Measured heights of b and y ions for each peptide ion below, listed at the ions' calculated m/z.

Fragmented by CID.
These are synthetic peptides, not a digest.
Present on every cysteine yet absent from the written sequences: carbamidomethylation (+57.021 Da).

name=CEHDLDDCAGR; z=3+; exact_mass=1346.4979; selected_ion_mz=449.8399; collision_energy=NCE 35
Ion m/z    height     Annotation
303.178    100        y3
385.642    81         b6^2+
232.108    62         y4^2+
232.140    62         y2
443.156    60         b7^2+
463.208    56         y4
523.171    51         b8^2+
578.235    49         y5
693.262    23         y6
175.119    22         y1
328.129    21         b5^2+
289.621    20         y5^2+
770.277    20         b6
542.166    18         b4
655.250    16         b5
885.304    14         b7
347.135    11         y6^2+
271.587    10         b4^2+
594.241    10         y10^2+
558.690    9          b9^2+
427.139    7          b3
290.081    7          b2
403.677    6          y7^2+
529.720    3          y9^2+
587.200    2          b10^2+
806.346    1          y7
1045.335   1          b8
214.073    1          b3^2+
461.190    1          y8^2+
152.092    1          y3^2+
921.373    1          y8
END

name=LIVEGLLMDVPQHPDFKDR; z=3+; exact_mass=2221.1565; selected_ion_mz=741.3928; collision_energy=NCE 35
Ion m/z    height     Annotation
948.967    100        y16^2+
884.446    96         y15^2+
799.393    90         y13^2+
570.283    72         y9^2+
677.331    50         y11^2+
619.817    48         y10^2+
723.395    35         b13^2+
625.392    22         b6
1083.612   15         b10
777.389    15         y6
869.516    14         b8
984.543    13         b9
855.935    13         y14^2+
512.308    10         b5
829.435    9          b15^2+
1024.530   9          b18^2+
565.309    8          y4
227.175    8          b2
455.286    8          b4
902.969    7          b16^2+
680.336    7          y5
457.728    6          y7^2+
1055.043   6          y18^2+
326.244    6          b3
389.198    5          y6^2+
914.448    4          y7
1139.559   4          y9
967.016    4          b17^2+
1238.628   3          y10
340.672    2          y5^2+
771.921    1          b14^2+
521.757    1          y8^2+
1042.506   1          y8
418.241    1          y3
1353.655   1          y11
290.146    1          y2
1180.665   1          b11
1445.782   1          b13
283.158    1          y4^2+
END

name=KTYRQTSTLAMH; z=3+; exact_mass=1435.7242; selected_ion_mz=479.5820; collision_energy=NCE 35
Ion m/z    height     Annotation
654.822    100        y11^2+
641.335    22         b11^2+
604.298    19         y10^2+
156.077    15         y1
659.318    10         y6
575.814    8          b10^2+
389.714    5          b6^2+
572.286    4          y5
471.238    4          y4
522.766    4          y9^2+
444.716    3          y8^2+
358.154    3          y3
287.117    2          y2
549.314    2          b4
433.230    2          b7^2+
275.161    2          b4^2+
393.213    2          b3
540.296    2          b9^2+
380.687    1          y7^2+
339.190    1          b5^2+
760.366    1          y7
230.150    1          b2
865.453    1          b7
778.421    1          b6
1150.621   1          b10
677.373    1          b5
1044.526   1          y9
197.110    1          b3^2+
888.424    1          y8
236.123    1          y4^2+
966.500    1          b8
1079.584   1          b9
END

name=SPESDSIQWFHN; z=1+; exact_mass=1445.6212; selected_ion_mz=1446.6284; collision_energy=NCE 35
Ion m/z    height     Annotation
1314.575   100        b11
1133.501   43         y9
931.442    34         y7
1262.544   26         y10
1177.516   22         b10
1030.448   20         b9
603.226    10         b6
603.267    10         y4
844.368    9          b8
844.410    9          y6
731.326    8          y5
1046.469   5          y8
516.194    4          b5
1359.596   4          y11
END

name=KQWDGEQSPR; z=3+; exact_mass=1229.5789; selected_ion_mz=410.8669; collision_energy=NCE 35
Ion m/z    height     Annotation
359.204    100        y3
372.669    83         b6^2+
487.262    82         y4
436.698    38         b7^2+
244.135    31         y4^2+
744.331    23         b6
558.267    17         b4
272.172    16         y2
443.240    12         b3
615.289    12         b5
480.215    8          b8^2+
616.305    8          y5
308.148    8          b5^2+
308.656    8          y5^2+
394.680    6          y7^2+
257.161    6          b2
129.084    4          b2^2+
337.167    4          y6^2+
180.106    3          y3^2+
175.119    2          y1
551.749    2          y9^2+
279.637    1          b4^2+
222.124    1          b3^2+
136.589    1          y2^2+
872.390    1          b7
673.326    1          y6
528.741    1          b9^2+
959.422    1          b8
END